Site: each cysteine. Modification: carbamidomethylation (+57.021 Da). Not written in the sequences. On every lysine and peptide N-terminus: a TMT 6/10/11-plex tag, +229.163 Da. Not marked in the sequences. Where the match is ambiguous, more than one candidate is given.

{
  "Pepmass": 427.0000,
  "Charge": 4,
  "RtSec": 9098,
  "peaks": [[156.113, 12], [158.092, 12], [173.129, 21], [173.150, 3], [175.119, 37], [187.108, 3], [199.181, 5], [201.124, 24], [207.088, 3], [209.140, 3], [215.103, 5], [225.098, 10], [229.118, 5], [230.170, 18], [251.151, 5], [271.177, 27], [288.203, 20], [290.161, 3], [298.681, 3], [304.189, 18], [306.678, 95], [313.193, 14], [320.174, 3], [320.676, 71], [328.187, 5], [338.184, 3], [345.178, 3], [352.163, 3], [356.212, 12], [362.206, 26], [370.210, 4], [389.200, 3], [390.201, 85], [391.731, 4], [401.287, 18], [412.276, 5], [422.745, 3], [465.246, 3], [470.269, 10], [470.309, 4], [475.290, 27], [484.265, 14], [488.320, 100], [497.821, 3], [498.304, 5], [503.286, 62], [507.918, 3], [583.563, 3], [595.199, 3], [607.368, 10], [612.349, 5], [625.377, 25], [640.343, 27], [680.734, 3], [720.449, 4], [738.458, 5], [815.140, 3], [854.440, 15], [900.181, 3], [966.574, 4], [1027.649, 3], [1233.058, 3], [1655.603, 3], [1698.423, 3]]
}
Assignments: 158.092 y1-NH3; 173.129 internal-SI-CO; 175.119 y1; 187.108 internal-VD-CO; 201.124 internal-SI; 207.088 internal-HS-H2O; 215.103 internal-VD; 225.098 internal-HS; 229.118 internal-DL; 230.170 cleaved tag; 251.151 internal-LH; 271.177 y2-NH3; 288.203 y2; 304.189 y5-H2O²⁺; 313.193 y5²⁺; 320.174 internal-LHS-H2O; 320.676 b3²⁺; 328.187 internal-VDL; 338.184 internal-LHS; 352.163 internal-HVD; 362.206 a1; 370.210 b4²⁺; 390.201 b1; 401.287 y3; 422.745 parent-NH3⁴⁺; 465.246 internal-LHVD; 470.309 y4-H2O; 475.290 a2; 484.265 b6²⁺; 488.320 y4; 503.286 b2; 607.368 y5-H2O; 612.349 a3; 625.377 y5; 640.343 b3; 720.449 y6-H2O; 738.458 y6; 854.440 b5; 966.574 y8
Sequence: CLHVDLLHSILR
Conf.: almost certain, 99%
Modifications: only the fixed ones
Calculated mass: 1703.9708 Da
Precursor mass error: +0.1 ppm
Explained intensity: 79%
Backbone bonds with an ion: 11 of 11
Species: Homo sapiens
Measured neutral mass: 1703.971 Da
Order not fixed by the main ion series: none

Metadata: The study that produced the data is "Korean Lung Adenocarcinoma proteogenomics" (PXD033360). This sample is of Homo sapiens origin. Sample conditions: material: lung tissue; clinical group: never-smoker lung adenocarcinoma without EGFR or ALK alteration; extract: tryptic peptides, high-pH reversed-phase fraction, global proteome; fraction: 22. Protein cleavage by trypsin. Fragment spectra were generated by HCD and measured on Q Exactive.